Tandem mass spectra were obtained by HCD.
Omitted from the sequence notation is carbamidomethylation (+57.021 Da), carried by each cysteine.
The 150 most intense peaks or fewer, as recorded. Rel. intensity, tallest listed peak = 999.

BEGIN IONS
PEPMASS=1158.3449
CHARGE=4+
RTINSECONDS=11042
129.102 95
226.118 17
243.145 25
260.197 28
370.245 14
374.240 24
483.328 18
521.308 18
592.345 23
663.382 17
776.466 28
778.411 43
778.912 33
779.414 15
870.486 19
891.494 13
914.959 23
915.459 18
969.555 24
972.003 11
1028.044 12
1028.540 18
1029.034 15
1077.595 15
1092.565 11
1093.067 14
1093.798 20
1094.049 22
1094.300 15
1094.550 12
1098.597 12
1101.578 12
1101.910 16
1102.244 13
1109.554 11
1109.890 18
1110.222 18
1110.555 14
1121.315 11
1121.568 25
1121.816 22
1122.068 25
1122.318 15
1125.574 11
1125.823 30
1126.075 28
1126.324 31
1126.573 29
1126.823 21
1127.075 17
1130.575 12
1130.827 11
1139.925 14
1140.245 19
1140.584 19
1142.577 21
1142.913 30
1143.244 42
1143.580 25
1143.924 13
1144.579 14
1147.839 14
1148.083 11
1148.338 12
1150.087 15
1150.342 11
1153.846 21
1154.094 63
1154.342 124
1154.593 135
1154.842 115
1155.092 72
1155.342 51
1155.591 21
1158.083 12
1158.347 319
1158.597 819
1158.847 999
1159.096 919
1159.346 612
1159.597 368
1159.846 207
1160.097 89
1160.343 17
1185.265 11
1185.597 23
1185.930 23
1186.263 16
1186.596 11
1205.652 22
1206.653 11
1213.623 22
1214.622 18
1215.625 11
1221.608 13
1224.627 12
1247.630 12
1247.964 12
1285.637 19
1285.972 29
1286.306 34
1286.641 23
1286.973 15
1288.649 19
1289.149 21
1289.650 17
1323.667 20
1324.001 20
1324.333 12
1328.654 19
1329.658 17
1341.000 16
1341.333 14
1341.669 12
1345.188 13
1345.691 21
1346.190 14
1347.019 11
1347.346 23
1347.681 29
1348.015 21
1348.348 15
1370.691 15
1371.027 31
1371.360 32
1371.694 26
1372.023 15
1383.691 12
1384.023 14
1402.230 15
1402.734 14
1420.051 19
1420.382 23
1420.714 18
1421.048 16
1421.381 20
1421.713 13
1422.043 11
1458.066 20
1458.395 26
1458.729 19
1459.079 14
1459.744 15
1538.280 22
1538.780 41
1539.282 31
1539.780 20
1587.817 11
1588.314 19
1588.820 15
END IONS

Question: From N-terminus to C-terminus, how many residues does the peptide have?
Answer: A total of 40 residues.

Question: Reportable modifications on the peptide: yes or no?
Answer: The answer is no.

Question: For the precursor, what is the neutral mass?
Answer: 4629.350 Da, where the mass equals 4 times (m/z − 1.00728).

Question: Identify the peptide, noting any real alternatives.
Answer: KLQIQCVVEDDKVGTDLLEEEITKFEEHVQSVDIAAFNKI
P(correct): 0.99
Could also be: n/a

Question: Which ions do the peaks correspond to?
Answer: y2 at 260.197, y3 at 374.240, y4 at 521.308, y5 at 592.345, y6 at 663.382, y7 at 776.466, y8 at 891.494, y10 at 1077.595, y11 at 1205.652, y22²⁺ at 1288.649, y23²⁺ at 1345.188, y27²⁺ at 1538.280, y28²⁺ at 1587.817, y29³⁺ at 1101.578, y30³⁺ at 1139.925, y39⁴⁺ at 1126.324, b3 at 370.245, b4 at 483.328, b7 at 870.486, b8 at 969.555, b9 at 1098.597, b10 at 1213.623, b11 at 1328.654, b13²⁺ at 778.411, b16²⁺ at 914.959, b18²⁺ at 1028.044, b19²⁺ at 1092.565, b21²⁺ at 1221.608, b28³⁺ at 1109.554, b29³⁺ at 1142.577, b30³⁺ at 1185.265, b33³⁺ at 1285.637, b36³⁺ at 1370.691, parent-H2O⁴⁺ at 1153.846, parent-NH3⁴⁺ at 1154.094, parent⁴⁺ at 1158.347, int NK at 243.145, b13²⁺ 13C at 778.912, b13²⁺ 13C2 at 779.414, b16²⁺ 13C at 915.459, b18²⁺ 13C at 1028.540, b18²⁺ 13C2 at 1029.034, b19²⁺ 13C at 1093.067, y29³⁺ 13C at 1101.910, y29³⁺ 13C2 at 1102.244, b28³⁺ 13C at 1109.890, b28³⁺ 13C2 at 1110.222, b28³⁺ 13C3 at 1110.555, y39⁴⁺ 13C at 1126.573, y39⁴⁺ 13C2 at 1126.823, y39⁴⁺ 13C3 at 1127.075, b29³⁺ 13C at 1142.913, b29³⁺ 13C2 at 1143.244, b29³⁺ 13C3 at 1143.580, parent-NH3⁴⁺ 13C at 1154.342, parent-NH3⁴⁺ 13C2 at 1154.593, parent-NH3⁴⁺ 13C3 at 1154.842, parent⁴⁺ 13C at 1158.597, parent⁴⁺ 13C2 at 1158.847, parent⁴⁺ 13C3 at 1159.096, b30³⁺ 13C at 1185.597, b30³⁺ 13C2 at 1185.930, b30³⁺ 13C3 at 1186.263, y11 13C at 1206.653, b10 13C at 1214.622, b10 13C2 at 1215.625, b33³⁺ 13C at 1285.972, b33³⁺ 13C2 at 1286.306, b33³⁺ 13C3 at 1286.641, y22²⁺ 13C at 1289.149, y22²⁺ 13C2 at 1289.650, b11 13C at 1329.658, y23²⁺ 13C at 1345.691, y23²⁺ 13C2 at 1346.190, b36³⁺ 13C at 1371.027, b36³⁺ 13C2 at 1371.360, b36³⁺ 13C3 at 1371.694, y27²⁺ 13C at 1538.780, y27²⁺ 13C2 at 1539.282, y27²⁺ 13C3 at 1539.780, y28²⁺ 13C at 1588.314, y28²⁺ 13C2 at 1588.820